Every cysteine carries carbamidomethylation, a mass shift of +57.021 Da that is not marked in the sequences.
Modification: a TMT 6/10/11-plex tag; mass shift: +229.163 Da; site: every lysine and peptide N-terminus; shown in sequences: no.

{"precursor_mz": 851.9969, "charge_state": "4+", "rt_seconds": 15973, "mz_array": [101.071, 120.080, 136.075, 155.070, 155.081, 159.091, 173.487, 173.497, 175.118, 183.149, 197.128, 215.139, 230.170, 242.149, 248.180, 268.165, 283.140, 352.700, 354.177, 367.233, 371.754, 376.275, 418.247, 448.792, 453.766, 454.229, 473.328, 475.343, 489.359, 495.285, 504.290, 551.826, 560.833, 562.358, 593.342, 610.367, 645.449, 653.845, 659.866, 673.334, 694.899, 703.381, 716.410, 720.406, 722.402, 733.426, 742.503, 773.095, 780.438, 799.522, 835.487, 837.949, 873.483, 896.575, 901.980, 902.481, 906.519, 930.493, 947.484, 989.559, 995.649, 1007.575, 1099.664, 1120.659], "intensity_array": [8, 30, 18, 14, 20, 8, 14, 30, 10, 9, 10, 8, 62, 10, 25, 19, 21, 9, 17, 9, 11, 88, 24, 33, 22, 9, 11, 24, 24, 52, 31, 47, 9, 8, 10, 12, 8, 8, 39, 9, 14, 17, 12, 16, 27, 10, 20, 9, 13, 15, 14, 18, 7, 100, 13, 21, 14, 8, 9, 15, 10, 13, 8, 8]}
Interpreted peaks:
m/z 376.275: y(1)
m/z 475.343: y(2)
m/z 645.449: y(4)
m/z 742.503: y(5)
m/z 371.754: y(5)^2
m/z 799.522: y(6)
m/z 896.575: y(7)
m/z 448.792: y(7)^2
m/z 995.649: y(8)
m/z 722.402: b(6)
m/z 835.487: b(7)
m/z 906.519: b(8)
m/z 1007.575: b(9)
m/z 1120.659: b(10)
m/z 989.559: b(9)-18
m/z 242.149: internal GIA
m/z 268.165: internal PGI
m/z 283.140: internal PGQ
m/z 354.177: internal APGQ
m/z 367.233: internal PGIV
m/z 101.071: Q immonium
m/z 230.170: cleaved tag
Top candidate: GPPPSGIATLVSGIAGGGAPGQAPGIVPGPGLVK [fairly confident]
Error: -0.4 ppm | Explained intensity: 44% | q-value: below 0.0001 | Stretches of unproven order: G1-G6, V11-I26, G31-L32

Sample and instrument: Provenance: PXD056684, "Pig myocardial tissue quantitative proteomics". Sample origin: Sus scrofa domesticus. Conditions of this sample: strain: Large White; material: myocardial tissue. Digestion enzyme: trypsin. How were the spectra acquired? On Orbitrap Fusion, using HCD.